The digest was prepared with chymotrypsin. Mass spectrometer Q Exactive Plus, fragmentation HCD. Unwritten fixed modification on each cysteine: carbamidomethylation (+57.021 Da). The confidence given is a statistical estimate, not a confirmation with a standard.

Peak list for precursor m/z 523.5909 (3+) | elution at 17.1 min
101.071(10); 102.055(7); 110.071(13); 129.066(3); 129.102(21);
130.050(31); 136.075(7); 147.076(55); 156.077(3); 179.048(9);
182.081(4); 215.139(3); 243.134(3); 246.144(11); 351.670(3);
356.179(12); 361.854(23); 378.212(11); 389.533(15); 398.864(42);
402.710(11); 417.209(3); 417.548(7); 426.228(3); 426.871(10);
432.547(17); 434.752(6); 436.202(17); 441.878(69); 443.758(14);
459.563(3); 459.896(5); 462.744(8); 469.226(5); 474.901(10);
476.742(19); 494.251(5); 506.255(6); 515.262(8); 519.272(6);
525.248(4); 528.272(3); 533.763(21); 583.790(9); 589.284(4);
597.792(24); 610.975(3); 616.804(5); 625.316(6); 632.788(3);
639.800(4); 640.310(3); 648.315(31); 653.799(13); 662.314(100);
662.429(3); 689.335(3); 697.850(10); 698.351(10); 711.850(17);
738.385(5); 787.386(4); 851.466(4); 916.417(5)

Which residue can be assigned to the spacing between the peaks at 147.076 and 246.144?
Delta = 99.068; match: valine (V) (residue mass 99.068).

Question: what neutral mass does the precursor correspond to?
Neutral mass = 3 × (m/z − 1.00728) = 1567.751 Da.

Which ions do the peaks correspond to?
101.071 immonium Q
102.055 immonium E
110.071 immonium H
129.066 y1-H2O
130.050 y1-NH3
147.076 y1
246.144 y2
351.670 b5++
476.742 b7++
525.248 b8-NH3++
533.763 b8++
589.284 b9-NH3++
597.792 b9++
653.799 b10-NH3++
662.314 b10++
711.850 b11++

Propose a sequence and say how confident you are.
RRMEELHNQEVQ
Match probability: 0.99